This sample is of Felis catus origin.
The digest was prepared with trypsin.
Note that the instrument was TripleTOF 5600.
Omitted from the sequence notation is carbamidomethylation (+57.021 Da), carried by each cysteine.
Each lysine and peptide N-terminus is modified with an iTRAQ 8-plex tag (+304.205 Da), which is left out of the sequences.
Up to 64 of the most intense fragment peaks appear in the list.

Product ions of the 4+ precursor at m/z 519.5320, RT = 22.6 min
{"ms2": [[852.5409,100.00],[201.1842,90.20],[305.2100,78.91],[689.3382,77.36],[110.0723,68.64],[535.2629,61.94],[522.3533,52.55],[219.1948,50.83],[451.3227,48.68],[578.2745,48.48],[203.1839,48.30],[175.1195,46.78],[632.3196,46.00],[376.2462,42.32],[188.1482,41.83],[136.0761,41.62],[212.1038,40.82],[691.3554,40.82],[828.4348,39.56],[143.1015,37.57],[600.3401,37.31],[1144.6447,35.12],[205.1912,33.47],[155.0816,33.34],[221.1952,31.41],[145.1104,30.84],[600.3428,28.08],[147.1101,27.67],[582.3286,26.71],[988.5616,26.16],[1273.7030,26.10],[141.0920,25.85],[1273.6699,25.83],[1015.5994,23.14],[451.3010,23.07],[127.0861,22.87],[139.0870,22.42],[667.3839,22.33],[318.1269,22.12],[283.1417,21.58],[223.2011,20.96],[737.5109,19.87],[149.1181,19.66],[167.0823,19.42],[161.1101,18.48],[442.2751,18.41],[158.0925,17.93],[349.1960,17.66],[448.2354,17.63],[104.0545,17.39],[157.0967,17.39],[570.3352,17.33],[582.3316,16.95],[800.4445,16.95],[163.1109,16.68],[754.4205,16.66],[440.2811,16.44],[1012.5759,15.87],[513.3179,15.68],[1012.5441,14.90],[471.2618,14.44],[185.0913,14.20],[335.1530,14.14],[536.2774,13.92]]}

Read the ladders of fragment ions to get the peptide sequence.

The precursor ion at m/z 519.5320 carries charge 4+, so its neutral mass is 2074.099 Da.

y series, read from the C-terminus, beginning at water plus a proton (19.018):
y1 175.1195: +156.1017 = R
y2 335.1530: +160.0335 = C(+57.02)
y3 448.2354: +113.0824 = L/I
y4 535.2629: +87.0275 = S
y5 632.3196: +97.0567 = P
y6 689.3382: +57.0186 = G
Last y ion to MH+: 1385.77 = residues left unassigned

b ions: N-terminus first, starting mass one proton (1.007):
b1 737.5109: +736.5036 = K(+304.21) with the terminal +304.21
b2 852.5409: +115.0300 = D
b3 1015.5994: +163.0585 = Y
b4 1144.6447: +129.0453 = E
b5 1273.7030: +129.0583 = E

Given the precursor mass, the b ion at 1273.7030 and the y ion at 689.3382 break bonds that are 113.07 apart: L/I

Match: KDYEEIGPSICR, calculated mass 2074.098 Da. The steps do not tell L from I, so the letters chosen there are not shown by the ladders.

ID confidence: 0.99
Assigned peaks:
175.1195	y1
335.1530	y2
448.2354	y3
535.2629	y4
632.3196	y5
689.3382	y6
737.5109	b1
852.5409	b2
1015.5994	b3
1144.6447	b4
1273.7030	b5
158.0925	y1-NH3
318.1269	y2-NH3
136.0761	immonium Y